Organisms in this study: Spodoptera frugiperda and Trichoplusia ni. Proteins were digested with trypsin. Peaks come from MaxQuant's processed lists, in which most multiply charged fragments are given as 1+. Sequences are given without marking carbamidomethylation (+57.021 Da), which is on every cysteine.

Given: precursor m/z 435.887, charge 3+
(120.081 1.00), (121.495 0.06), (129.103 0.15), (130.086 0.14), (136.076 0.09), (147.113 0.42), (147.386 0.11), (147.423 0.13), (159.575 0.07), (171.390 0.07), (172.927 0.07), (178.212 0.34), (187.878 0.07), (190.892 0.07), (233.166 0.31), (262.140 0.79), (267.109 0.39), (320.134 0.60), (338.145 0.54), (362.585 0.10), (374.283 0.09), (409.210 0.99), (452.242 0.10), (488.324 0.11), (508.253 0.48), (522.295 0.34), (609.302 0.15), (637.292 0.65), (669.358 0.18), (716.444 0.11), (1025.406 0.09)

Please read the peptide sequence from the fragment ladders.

Given a precursor m/z of 435.887 and a charge of 3+, the neutral mass equals 1304.639 Da.

Beginning at water plus a proton (19.018), read the y ions from the C-terminus:
y1 147.113: +128.095 = K
y2 262.140: +115.027 = D
y3 409.210: +147.070 = F
y4 522.295: +113.085 = L/I
y5 669.358: +147.063 = F
What is left from the last y ion to MH+: 636.29 = an unassigned stretch

b series, N-terminal end first, starting from the mass of a proton (1.007):
b2 267.109: +266.102 = a gap that may be E + H (this step gives no order)
b3 338.145: +71.036 = A
b5 508.253: +170.108 = a gap that may be A + V, or G + L/I (this step gives no order)
b6 637.292: +129.039 = E

Result: [gap 266.102]A[gap 170.108]EFLFDK, incomplete where a mass is shown. L is written for L/I.

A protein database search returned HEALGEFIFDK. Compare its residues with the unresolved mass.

The gap of 266.102 is HE, calculated 266.102.
The gap of 170.108 is LG, calculated 170.106.
Total: 1304.640 Da calculated, 1304.639 Da from the precursor.

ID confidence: confident, 99%
Annotation: 120.081 immonium F; 129.103 y1-H2O; 130.086 y1-NH3; 147.113 y1; 262.140 y2; 267.109 b2; 320.134 b3-H2O; 338.145 b3; 409.210 y3; 508.253 b5; 522.295 y4; 609.302 a6; 637.292 b6; 669.358 y5